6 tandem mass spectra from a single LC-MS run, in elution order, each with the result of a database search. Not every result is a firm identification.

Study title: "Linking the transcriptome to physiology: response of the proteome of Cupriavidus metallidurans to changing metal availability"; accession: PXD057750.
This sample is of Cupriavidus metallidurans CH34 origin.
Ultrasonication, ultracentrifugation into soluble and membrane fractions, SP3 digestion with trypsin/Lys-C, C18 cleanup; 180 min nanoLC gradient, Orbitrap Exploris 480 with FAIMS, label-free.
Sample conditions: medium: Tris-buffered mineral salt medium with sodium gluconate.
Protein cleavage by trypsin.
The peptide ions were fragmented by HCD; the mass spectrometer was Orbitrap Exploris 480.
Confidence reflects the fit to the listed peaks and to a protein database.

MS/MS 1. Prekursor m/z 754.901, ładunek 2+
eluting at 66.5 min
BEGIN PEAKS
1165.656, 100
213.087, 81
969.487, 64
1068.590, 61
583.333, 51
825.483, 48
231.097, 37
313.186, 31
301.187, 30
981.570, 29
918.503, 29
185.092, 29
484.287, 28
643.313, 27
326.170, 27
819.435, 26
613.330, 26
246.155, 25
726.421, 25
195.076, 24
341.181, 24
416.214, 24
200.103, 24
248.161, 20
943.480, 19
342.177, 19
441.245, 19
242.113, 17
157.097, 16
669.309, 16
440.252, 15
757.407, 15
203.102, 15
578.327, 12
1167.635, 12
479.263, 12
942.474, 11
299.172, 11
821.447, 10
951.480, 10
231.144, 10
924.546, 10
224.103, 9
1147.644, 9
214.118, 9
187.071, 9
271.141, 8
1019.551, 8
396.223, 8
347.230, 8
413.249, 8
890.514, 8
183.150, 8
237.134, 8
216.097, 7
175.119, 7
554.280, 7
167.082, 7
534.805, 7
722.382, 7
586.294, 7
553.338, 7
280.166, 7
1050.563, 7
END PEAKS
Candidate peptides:
* AAAQVVPIDEVN(+0.98)GPK	medium, 80%
Peak labels: y3 301.187; y4 416.214; y9 969.487; y11 1167.635; b3 214.118; b4 342.177; b5 441.245; y9-H2O 951.480; a5 413.249

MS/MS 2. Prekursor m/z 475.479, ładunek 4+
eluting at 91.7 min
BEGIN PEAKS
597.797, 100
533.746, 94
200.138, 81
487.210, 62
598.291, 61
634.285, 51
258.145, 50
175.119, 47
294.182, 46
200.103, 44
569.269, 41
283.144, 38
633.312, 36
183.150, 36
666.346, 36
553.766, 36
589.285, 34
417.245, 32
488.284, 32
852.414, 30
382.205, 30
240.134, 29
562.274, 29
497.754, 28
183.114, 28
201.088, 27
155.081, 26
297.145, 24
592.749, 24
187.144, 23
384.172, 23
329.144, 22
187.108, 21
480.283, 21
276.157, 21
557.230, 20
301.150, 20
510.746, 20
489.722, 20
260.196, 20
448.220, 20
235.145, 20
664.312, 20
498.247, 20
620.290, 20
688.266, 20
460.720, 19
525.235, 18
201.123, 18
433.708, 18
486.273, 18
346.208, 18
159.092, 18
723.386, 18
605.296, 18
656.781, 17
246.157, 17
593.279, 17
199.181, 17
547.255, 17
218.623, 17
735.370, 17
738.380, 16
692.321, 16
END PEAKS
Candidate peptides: unidentified

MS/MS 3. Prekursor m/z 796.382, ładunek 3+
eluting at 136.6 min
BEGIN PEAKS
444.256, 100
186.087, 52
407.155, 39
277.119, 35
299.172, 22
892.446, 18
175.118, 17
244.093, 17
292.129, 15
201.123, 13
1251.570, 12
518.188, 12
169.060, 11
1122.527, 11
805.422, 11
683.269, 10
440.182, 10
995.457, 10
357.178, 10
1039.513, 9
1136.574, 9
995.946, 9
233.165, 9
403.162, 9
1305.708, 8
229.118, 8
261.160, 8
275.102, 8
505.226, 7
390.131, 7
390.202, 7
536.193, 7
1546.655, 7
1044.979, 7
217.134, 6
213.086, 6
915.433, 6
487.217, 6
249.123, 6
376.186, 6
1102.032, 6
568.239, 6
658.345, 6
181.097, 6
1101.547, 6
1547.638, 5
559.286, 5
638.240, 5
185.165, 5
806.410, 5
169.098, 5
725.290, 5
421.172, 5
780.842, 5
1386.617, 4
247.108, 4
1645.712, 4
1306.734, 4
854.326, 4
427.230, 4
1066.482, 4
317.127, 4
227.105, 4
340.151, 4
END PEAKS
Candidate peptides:
* GQLVC(+57.02)GVLGTDEPFSFVDPATR and a sodium ion in place of a proton (+21.982 Da), position not fixed by the fragments	fairly high, 90%
Peak labels: y1 175.118; y4 444.256; y5 559.286; y6 658.345; y7 805.422; y8 892.446; y9 1039.513; y10 1136.574; y14 2+ 780.842; y17 2+ 915.433; y18 2+ 995.457; y19 2+ 1044.979; y20 2+ 1101.547; b2 186.087; b3 299.172; b11 1122.527; b12 1251.570; y4-NH3 427.230; b2-NH3 169.060; internal PA 169.098; internal DP 213.086; internal VC(+57.02)G 317.127

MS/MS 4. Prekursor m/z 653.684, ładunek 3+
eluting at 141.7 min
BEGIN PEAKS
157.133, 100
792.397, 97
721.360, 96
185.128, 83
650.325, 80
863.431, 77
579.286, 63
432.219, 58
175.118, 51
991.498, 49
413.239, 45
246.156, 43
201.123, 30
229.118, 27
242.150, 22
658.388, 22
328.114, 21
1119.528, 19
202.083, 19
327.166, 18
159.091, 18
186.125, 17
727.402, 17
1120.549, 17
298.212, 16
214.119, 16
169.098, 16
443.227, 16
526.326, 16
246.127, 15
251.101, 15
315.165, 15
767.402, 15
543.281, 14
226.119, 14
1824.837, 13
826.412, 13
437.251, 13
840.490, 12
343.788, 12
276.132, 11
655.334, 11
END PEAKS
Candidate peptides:
* ALIDISNLQQAAAAFGEAR	high, 99%
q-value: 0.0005 | Peptide ends: one end was not made by the enzyme | Residues whose order the peaks leave open: A1-L2, S6-N7, G16-E17
Peak labels: y1 175.118; y2 246.156; y4 432.219; y5 579.286; y6 650.325; y7 721.360; y8 792.397; y9 863.431; y10 991.498; b2 185.128; b3 298.212; b4 413.239; b5 526.326; b7 727.402; b8 840.490; a2 157.133; internal IS 201.123; internal SN 202.083; internal AAA 214.119; internal ID 229.118; internal LQ 242.150; internal AFG 276.132; internal ISN 315.165; internal SNLQ 443.227

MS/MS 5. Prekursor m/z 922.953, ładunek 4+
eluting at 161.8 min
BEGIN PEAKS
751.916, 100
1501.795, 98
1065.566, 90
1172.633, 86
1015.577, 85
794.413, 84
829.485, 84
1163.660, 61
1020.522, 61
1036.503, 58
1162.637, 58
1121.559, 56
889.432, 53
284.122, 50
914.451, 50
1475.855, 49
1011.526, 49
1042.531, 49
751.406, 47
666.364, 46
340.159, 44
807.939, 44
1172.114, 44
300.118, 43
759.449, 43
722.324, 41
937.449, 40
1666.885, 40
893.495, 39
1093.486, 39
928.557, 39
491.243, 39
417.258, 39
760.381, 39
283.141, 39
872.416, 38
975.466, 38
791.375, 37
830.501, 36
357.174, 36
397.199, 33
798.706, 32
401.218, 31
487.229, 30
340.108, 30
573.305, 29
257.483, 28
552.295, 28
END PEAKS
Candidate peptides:
* VPDATLYEFFETESEGC(+57.02)VLGPNAFSVAELVK(+57.02)GR	very low, 35%
Peak labels: y3 417.258; y7 829.485; y8 928.557; y9 1015.577; y10 1162.637; y14 1501.795; y14 2+ 751.406; y15 2+ 807.939; b7 760.381; b8 889.432; b9 1036.503; internal PNA 283.141; internal PDA 284.122; internal GPNA 340.159

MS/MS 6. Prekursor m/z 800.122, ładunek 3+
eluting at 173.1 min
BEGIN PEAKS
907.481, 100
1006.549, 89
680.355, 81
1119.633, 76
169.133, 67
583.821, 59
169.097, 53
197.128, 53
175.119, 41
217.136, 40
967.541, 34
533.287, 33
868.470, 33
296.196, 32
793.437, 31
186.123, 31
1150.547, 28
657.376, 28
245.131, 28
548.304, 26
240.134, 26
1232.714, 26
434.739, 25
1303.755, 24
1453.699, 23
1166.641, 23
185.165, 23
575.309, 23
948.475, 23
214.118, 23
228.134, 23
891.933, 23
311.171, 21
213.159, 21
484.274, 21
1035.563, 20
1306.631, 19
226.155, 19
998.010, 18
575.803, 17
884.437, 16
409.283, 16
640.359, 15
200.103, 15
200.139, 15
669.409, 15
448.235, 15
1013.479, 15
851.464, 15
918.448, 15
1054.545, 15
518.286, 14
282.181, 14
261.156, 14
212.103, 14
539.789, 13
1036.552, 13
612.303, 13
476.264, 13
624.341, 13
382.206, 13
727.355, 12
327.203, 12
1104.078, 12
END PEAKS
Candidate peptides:
* LMLK(+57.02)NPNVQAILVNIFGGIMR	medium, 70%
Peak labels: y1 175.119; y4 476.264; y5 533.287; y6 680.355; y7 793.437; y8 907.481; y9 1006.549; y10 1119.633; y11 1232.714; y12 1303.755; b2 245.131; b5 657.376; b7 868.470; b7 2+ 434.739; b8 967.541; b8 2+ 484.274; b9 2+ 548.304; b10 1166.641; b10 2+ 583.821; b11 2+ 640.359; b9-NH3 2+ 539.789; b10-NH3 2+ 575.309; a2 217.136; internal LV-CO 185.165; internal NV-CO 186.123; internal QA 200.103; internal VQ-CO 200.139; internal NP 212.103; internal LV 213.159; internal NV 214.118; internal VQ 228.134; internal PNV 311.171; internal LVN 327.203